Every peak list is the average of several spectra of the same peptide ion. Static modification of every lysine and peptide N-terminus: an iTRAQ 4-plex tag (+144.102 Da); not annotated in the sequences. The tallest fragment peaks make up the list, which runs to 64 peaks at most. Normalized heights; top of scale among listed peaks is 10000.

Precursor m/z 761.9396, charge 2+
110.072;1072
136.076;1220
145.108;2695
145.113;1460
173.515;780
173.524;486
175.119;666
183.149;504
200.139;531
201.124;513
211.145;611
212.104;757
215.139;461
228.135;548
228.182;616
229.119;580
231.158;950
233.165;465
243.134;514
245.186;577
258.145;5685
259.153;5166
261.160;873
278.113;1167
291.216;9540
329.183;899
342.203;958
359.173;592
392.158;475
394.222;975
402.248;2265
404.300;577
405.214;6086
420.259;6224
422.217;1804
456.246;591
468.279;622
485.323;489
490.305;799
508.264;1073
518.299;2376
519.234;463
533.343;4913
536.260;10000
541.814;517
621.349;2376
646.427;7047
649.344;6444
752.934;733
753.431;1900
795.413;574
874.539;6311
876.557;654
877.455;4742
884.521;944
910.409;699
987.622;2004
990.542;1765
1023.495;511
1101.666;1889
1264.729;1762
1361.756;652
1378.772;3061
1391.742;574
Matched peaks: y1 +K = 291.216; y2 +E = 420.259; y3 +L = 533.343; y4 +L = 646.427; y6 +LD = 874.539; y7 +I = 987.622; y8 +N = 1101.666; y9 +Y = 1264.729; b1 +N = 259.153; b2 +Y = 422.217; b3 +N = 536.260; b4 +I = 649.344; b6 +LD = 877.455; b7 +L = 990.542; y2-H2O = 402.248; b3-NH3 = 519.234; a1 = 231.158; a2 = 394.222; a3 = 508.264; a4 = 621.349; p-H2O^2+ = 752.934; p-NH3^2+ = 753.431; int NI-CO = 200.139; int LD-CO = 201.124; int LE-CO = 215.139; int NI = 228.135; int LD = 229.119; int LE = 243.134; int YN = 278.113; int ILD = 342.203; int NILD = 456.246; imm Y = 136.076; intact tag = 145.108
Sequences that fit:
  NYNILDLLEK	99%
Chemical formula: C64[13C]6H115N15[15N]2O20 | Calculated monoisotopic mass: 1521.8646 Da | Matched intensity: 72%

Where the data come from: Source organism: Plasmodium falciparum. Fragmentation type: HCD.